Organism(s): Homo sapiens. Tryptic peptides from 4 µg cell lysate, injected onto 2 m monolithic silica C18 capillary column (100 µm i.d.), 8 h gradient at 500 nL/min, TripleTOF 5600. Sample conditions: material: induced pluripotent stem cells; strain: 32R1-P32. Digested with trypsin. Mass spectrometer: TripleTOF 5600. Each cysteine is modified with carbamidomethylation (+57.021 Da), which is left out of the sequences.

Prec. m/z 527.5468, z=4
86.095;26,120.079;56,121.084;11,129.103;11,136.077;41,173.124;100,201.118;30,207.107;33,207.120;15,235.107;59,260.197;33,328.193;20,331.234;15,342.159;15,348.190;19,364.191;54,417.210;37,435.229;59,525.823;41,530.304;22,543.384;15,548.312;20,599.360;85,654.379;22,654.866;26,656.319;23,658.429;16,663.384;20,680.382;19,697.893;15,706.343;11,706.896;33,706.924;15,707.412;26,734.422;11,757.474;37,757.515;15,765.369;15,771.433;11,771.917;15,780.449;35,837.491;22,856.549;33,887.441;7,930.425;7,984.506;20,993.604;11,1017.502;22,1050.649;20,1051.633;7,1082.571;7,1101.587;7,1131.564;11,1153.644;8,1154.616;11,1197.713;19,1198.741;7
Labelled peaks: 260.197 y2 +LK, 331.234 y3 +A, 543.384 y5 +IV, 757.474 y7 +VD, 856.549 y8 +V, 993.604 y9 +H, 1050.649 y10 +G, 525.823 y10²⁺, 1197.713 y11 +F, 599.360 y11²⁺, 663.384 y12²⁺ +Q, 706.896 y13²⁺ +S, 364.191 b3 +SLY, 435.229 b4 +A, 548.312 b5 +L, 129.103 y1-H2O, 654.379 y12-H2O²⁺, 654.866 y12-NH3²⁺, 697.893 y13-H2O²⁺, 771.433 y14-H2O²⁺, 771.917 y14-NH3²⁺, 417.210 b4-H2O, 530.304 b5-H2O, 235.107 YA internal, 342.159 FGH internal, 348.190 LYA internal, 86.095 immonium L/I, 120.079 immonium F, 136.077 immonium Y, 121.084 immonium F isotope
Candidate: SLYALFSQFGHVVDIVALK [0.99]
Modifications: none | Monoisotopic mass: 2106.1514 Da | Precursor error: +3.2 ppm | Explained intensity: 63% | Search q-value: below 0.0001 | Protein's organism: Homo sapiens | Residues the ladder does not order: S1-Y3, V13-D14, I15-V16, L18-K19